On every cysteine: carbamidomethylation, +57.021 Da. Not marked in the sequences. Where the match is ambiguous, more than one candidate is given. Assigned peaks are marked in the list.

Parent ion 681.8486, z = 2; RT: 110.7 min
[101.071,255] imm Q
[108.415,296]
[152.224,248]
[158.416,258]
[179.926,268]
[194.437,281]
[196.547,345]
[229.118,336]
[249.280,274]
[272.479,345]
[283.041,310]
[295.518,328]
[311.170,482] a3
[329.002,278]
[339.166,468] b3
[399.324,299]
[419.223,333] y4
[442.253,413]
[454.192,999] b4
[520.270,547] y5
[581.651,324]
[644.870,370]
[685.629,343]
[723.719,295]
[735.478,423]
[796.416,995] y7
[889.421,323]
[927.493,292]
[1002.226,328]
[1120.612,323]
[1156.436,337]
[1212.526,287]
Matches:
1. (-17.03)-QNIDILYTGSQK	strong
Mods: cyclisation to pyroglutamate on the N-terminus
Error: -0.0 ppm
Share of listed intensity explained: 34%
Bond coverage: 5 of 11

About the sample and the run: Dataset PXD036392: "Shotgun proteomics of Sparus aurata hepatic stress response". The sample was prepared from Sparus aurata. The peptides result from digestion with trypsin. The mass spectrometer used for acquisition was Q Exactive.